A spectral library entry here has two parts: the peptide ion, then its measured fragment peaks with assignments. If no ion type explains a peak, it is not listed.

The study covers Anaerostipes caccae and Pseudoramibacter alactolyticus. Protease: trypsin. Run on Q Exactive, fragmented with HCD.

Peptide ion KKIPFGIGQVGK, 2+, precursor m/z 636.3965
101.108 105 a(1)
120.081 87 imm(F)
129.103 838 y(1)-H2O
147.113 169 y(1)
186.125 50 y(2)-H2O
204.135 191 y(2)
228.134 66 GIG internal
240.171 95 b(2)-NH3
257.198 213 b(2)
303.203 65 y(3)
352.270 150 b(3)-H2O
370.282 595 b(3)
415.234 84 IPFG internal
451.760 75 y(9)++
488.281 120 y(5)
600.312 75 PFGIGQ internal
658.387 95 y(7)
902.511 999 y(9)
1015.599 207 y(10)
P(correct): 99%

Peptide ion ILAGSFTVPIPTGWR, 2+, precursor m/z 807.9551
120.080 71 imm(F)
173.128 29 TV-CO internal
175.119 38 y(1)
197.128 19 VP internal
199.180 152 a(2)
201.123 43 TV internal
227.175 158 b(2)
242.149 41 LAG internal
298.215 42 b(3)
329.181 49 LAGS internal
418.220 27 y(3)
599.297 40 y(5)-NH3
616.318 177 y(5)
826.456 999 y(7)
925.522 139 y(8)
1026.575 249 y(9)
1173.642 132 y(10)
1260.666 67 y(11)
1317.703 119 y(12)
1388.730 214 y(13)
P(correct): 99%

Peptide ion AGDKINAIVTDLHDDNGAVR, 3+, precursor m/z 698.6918
158.091 100 y(1)-NH3
173.128 100 VT-CO internal
175.118 227 y(1)
185.128 81 AI internal
186.086 179 NA internal
201.123 113 VT internal
244.092 77 b(3)
244.129 248 DK internal
251.150 160 LH internal
299.172 566 INA internal
327.164 90 b(7)-NH3++
354.174 101 b(4)-H2O
372.187 262 b(4)
398.240 99 NAIV internal
442.206 533 y(8)++
467.261 408 b(5)-H2O
485.272 556 b(5)
498.747 278 y(9)++
499.259 193 y(5)-NH3
516.289 366 y(5)
606.785 202 y(11)++
631.314 355 y(6)
656.317 269 y(12)++
670.353 387 b(7)
746.340 999 y(7)
748.377 127 y(14)++
783.440 283 b(8)
805.403 217 y(15)++
883.399 753 y(8)
996.489 264 y(9)
1098.575 191 b(11)
1111.525 299 y(10)
1212.556 477 y(11)
1311.626 453 y(12)
P(correct): 99%

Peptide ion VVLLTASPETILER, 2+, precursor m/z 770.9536
171.149 403 a(2)
173.092 38 TA internal
175.119 135 y(1)
185.165 75 VL-CO internal
187.144 113 LT-CO internal
197.128 38 LT-H2O internal
199.144 848 b(2)
199.180 135 LL-CO internal
213.160 141 VL internal
215.139 124 LT internal
227.103 34 PE internal
227.175 90 LL internal
260.125 36 TAS internal
310.213 75 LLT-H2O internal
312.228 513 b(3)
326.243 57 VLL internal
328.223 46 LLT internal
397.316 48 a(4)
417.246 55 y(3)
425.311 59 b(4)
631.377 97 y(5)
662.874 38 y(12)-H2O++
760.416 37 y(6)
857.473 611 y(7)
944.504 580 y(8)
1015.543 594 y(9)
1099.556 40 y(10)-NH3
1116.590 999 y(10)
1229.677 402 y(11)
1342.761 191 y(12)
P(correct): 99%